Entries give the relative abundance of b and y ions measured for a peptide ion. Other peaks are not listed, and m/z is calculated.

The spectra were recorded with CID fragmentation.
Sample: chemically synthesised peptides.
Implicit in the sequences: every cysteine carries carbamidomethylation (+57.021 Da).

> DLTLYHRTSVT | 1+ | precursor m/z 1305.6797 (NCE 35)
[563.315,1] [y5]
[700.374,2] [y6]
[743.372,4] [b6]
[863.437,2] [y7]
[899.473,7] [b7]
[976.521,3] [y8]
[1000.521,2] [b8]
[1077.569,3] [y9]
[1087.553,5] [b9]
[1186.621,27] [b10]
[1190.653,100] [y10]

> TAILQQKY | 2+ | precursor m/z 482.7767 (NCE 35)
[173.092,38] [b2]
[182.081,32] [y1]
[286.176,48] [b3]
[310.176,15] [y2]
[392.240,29] [b7²⁺]
[396.734,53] [y6²⁺]
[399.260,26] [b4]
[432.253,3] [y7²⁺]
[438.235,20] [y3]
[527.319,12] [b5]
[566.293,49] [y4]
[655.377,24] [b6]
[679.377,100] [y5]
[783.472,53] [b7]
[792.461,89] [y6]
[863.499,2] [y7]

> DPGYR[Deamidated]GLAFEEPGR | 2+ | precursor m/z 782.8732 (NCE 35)
[270.108,5] [b3]
[329.193,37] [y3]
[433.172,26] [b4]
[458.236,25] [y4]
[566.791,2] [y10²⁺]
[587.278,59] [y5]
[590.257,10] [b5]
[647.278,4] [b6]
[648.323,4] [y11²⁺]
[676.833,7] [y12²⁺]
[725.360,37] [y13²⁺]
[734.347,47] [y6]
[760.362,26] [b7]
[805.384,47] [y7]
[831.400,19] [b8]
[918.468,8] [y8]
[975.489,100] [y9]
[978.468,11] [b9]
[1107.510,14] [b10]
[1132.575,35] [y10]
[1236.553,24] [b11]
[1295.638,2] [y11]
[1352.659,3] [y12]
[1390.627,1] [b13]

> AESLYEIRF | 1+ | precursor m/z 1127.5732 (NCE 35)
[435.271,28] [y3]
[564.314,3] [y4]
[693.309,4] [b6]
[727.377,3] [y5]
[806.393,3] [b7]
[840.461,4] [y6]
[927.493,100] [y7]
[962.494,36] [b8]
[1056.536,1] [y8]

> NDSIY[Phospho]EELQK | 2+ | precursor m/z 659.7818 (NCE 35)
[230.077,21] [b2]
[275.171,4] [y2]
[317.109,7] [b3]
[388.255,6] [y3]
[430.193,4] [b4]
[501.731,10] [y7²⁺]
[517.298,9] [y4]
[545.247,37] [y8²⁺]
[602.760,14] [y9²⁺]
[646.341,19] [y5]
[673.223,4] [b5]
[802.266,3] [b6]
[889.370,100] [y6]
[931.308,3] [b7]
[1002.454,29] [y7]
[1044.392,4] [b8]
[1089.486,63] [y8]
[1172.451,6] [b9]

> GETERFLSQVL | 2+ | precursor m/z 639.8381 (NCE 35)
[231.170,5] [y2]
[359.229,2] [y3]
[446.261,10] [y4]
[524.757,27] [b9²⁺]
[546.806,2] [y9²⁺]
[559.345,2] [y5]
[573.263,5] [b5]
[574.291,100] [b10²⁺]
[611.327,1] [y10²⁺]
[706.413,2] [y6]
[720.331,2] [b6]
[833.415,28] [b7]
[862.515,1] [y7]
[920.447,6] [b8]
[1048.506,17] [b9]
[1147.574,1] [b10]

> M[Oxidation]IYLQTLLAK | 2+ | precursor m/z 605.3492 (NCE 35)
[218.150,5] [y2]
[261.127,17] [b2]
[331.234,8] [y3]
[424.190,25] [b3]
[444.318,6] [y4]
[475.289,4] [y8²⁺]
[531.832,2] [y9²⁺]
[537.274,14] [b4]
[545.366,15] [y5]
[665.333,6] [b5]
[673.424,23] [y6]
[766.380,5] [b6]
[786.508,33] [y7]
[879.464,7] [b7]
[949.572,100] [y8]
[992.549,10] [b8]
[1062.656,7] [y9]
[1063.586,11] [b9]